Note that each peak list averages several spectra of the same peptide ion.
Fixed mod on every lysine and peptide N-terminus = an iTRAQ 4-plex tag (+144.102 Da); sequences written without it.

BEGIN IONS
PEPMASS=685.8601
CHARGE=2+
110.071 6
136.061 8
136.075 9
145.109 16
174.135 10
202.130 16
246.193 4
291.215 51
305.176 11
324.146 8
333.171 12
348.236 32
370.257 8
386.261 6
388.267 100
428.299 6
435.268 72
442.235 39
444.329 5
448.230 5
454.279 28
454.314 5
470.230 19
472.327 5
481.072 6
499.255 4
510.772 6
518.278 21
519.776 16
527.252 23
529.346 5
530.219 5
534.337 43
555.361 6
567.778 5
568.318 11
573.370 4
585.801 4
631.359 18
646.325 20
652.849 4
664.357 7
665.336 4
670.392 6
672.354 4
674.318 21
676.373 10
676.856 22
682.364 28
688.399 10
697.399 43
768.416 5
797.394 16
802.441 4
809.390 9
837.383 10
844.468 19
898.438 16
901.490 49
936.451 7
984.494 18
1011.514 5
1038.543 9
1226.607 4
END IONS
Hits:
  GMHGFYVSGK	very strong
Elemental formula: C57[13C]6H95N15[15N]2O15S; Calculated monoisotopic mass: 1369.7056 Da; Intensity explained: 59%; Bonds covered: 9 of 9; Order not shown by the fragments: none
Ions assigned:
110.071: Imm-H
136.075: Imm-Y
145.109: whole tag
174.135: a1
202.130: b1
291.215: y1
305.176: a2
333.171: b2
348.236: y2
435.268: y3
442.235: a3
470.230: b3
499.255: a4
510.772: y8-H2O++
519.776: y8++
527.252: b4
534.337: y4
646.325: a5
674.318: b5
676.856: p-H2O++
697.399: y5
809.390: a6
837.383: b6
844.468: y6
901.490: y7
936.451: b7
1038.543: y8

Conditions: This sample is of Plasmodium falciparum origin. For these spectra the fragmentation method was HCD.